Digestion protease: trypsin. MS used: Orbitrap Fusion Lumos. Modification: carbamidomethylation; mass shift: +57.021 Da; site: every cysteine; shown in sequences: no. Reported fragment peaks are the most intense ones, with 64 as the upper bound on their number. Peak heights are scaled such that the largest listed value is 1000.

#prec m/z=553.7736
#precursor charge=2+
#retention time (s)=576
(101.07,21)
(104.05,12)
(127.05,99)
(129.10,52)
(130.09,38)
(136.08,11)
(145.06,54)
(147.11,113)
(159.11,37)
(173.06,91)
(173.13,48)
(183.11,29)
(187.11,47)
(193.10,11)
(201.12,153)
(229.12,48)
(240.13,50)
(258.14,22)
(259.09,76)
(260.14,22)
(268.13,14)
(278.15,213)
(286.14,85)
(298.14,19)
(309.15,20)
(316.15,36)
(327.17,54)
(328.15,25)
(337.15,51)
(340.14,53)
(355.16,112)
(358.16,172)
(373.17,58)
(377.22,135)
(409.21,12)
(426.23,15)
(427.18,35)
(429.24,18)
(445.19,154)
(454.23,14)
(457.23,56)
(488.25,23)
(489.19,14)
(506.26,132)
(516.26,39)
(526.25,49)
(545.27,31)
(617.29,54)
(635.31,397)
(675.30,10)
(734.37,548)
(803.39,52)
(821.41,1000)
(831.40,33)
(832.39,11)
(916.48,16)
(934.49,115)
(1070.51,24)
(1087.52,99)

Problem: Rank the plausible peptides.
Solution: GDLSVEEVMK, probability 99%

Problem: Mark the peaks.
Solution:
104.05: Imm-M
129.10: y1-H2O
130.09: y1-NH3
145.06: a2
147.11: y1
159.11: internal SV-CO
173.06: b2
173.13: internal LS-CO
183.11: internal LS-H2O
187.11: internal SV
201.12: internal LS
229.12: internal DL
258.14: a3
259.09: internal EE
260.14: y2-H2O
268.13: b3-H2O
278.15: y2
286.14: b3
298.14: internal DLS-H2O
309.15: y5-H2O^2+
316.15: internal DLS
355.16: b4-H2O
358.16: internal VEE
373.17: b4
377.22: y3
445.19: internal SVEE
454.23: b5-H2O
457.23: internal VEEV
488.25: y4-H2O
506.26: y4
617.29: y5-H2O
635.31: y5
734.37: y6
803.39: y7-H2O
821.41: y7
916.48: y8-H2O
934.49: y8

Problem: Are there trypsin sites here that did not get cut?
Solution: Missed cleavages: none.

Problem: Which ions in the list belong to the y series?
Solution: y1, y2, y3, y4, y5, y6, y7 and y8.

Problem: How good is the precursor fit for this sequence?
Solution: The calculated value is m/z 553.7735, and the resulting error is +0.1 ppm.

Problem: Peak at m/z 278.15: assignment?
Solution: The ion y2 accounts for m/z 278.15: the last 2 residues (MK), charge 1+.